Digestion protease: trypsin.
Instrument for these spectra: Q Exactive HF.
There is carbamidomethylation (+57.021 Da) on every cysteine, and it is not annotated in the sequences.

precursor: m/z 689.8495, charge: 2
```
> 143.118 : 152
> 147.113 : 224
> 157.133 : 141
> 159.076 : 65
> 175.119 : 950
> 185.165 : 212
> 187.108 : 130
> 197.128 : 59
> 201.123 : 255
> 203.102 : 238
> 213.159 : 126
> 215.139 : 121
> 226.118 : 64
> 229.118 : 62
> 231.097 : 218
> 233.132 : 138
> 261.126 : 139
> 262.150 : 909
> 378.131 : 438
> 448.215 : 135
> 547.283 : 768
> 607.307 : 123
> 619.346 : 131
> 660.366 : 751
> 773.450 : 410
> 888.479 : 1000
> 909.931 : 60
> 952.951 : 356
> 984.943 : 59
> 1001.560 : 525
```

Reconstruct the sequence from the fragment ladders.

The 2+ precursor at m/z 689.8495 corresponds to a neutral mass of 1377.684 Da.

Series: y; read from: C-terminus; start: water plus a proton (19.018):
y1 175.119: +156.101 = R
y2 262.150: +87.031 = S
y ion 448.215: +186.065 = a gap that may be W, or A + D, or E + G (this step gives no order)
y ion 547.283: +99.068 = V
y ion 660.366: +113.083 = L/I
y ion 773.450: +113.084 = L/I
y ion 888.479: +115.029 = D
y ion 1001.560: +113.081 = L/I
The last y ion falls 377.13 short of MH+, which corresponds to unidentified residues

Here is the b series, read from the N-terminus and starting from a proton (1.007):
b2 231.097: +230.090 = a gap that may be E + T, or M + V (this step gives no order)
b3 378.131: +147.034 = M(+15.99)

So far the sequence reads <230.090>M[+15.9949]LDLLV<186.065>SR, with masses in place of the unread parts. I and L are not distinguished.

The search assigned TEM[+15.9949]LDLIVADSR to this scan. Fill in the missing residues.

- TE: calculated 230.090, observed 230.090
- AD: calculated 186.064, observed 186.065
Peptide mass: 1377.681 Da (calculated).

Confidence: high, 99%
Peak labels: 175.12 (y1), 185.17 (int IV-CO), 201.12 (int LD-CO), 203.10 (a2), 213.16 (int IV), 229.12 (int LD), 231.10 (b2), 233.13 (int M[+15.9949]L-CO), 261.13 (int M[+15.9949]L), 262.15 (y2), 378.13 (b3), 448.22 (y4), 547.28 (y5), 660.37 (y6), 773.45 (y7), 888.48 (y8), 1001.56 (y9)